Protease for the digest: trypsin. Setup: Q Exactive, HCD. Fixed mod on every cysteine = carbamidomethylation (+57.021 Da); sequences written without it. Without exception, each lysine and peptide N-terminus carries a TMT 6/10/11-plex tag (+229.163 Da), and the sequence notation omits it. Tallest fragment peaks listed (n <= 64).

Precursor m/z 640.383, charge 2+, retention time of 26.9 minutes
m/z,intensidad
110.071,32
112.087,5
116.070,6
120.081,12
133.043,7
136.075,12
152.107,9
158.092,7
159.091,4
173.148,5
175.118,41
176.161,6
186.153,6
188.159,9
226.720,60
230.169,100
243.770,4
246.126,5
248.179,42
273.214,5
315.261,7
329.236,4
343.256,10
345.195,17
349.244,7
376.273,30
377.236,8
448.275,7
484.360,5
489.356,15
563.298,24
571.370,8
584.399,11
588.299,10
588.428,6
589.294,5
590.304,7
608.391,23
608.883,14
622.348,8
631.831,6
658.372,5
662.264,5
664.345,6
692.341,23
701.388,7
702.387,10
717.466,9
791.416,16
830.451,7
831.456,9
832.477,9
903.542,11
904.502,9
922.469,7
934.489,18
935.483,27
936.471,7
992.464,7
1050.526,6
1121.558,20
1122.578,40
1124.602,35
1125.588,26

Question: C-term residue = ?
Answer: Lysine (K)

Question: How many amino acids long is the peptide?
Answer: The peptide is 7 residues long.

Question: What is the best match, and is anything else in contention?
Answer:
1. FADEVLK: near certain

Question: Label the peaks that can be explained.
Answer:
120.081,immonium F
230.169,cleaved tag
349.244,a1
376.273,y1
377.236,b1
448.275,b2
489.356,y2
563.298,b3
588.428,y3
664.345,a4
692.341,b4
717.466,y4
791.416,b5
832.477,y5
903.542,y6
904.502,b6

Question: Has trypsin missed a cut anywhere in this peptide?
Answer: It has none.

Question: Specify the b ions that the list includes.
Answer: b1, b2, b3, b4, b5 and b6.

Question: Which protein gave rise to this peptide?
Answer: Trafficking protein particle complex subunit (TRAPPC5, Q9FGU1), residues 182 to 188.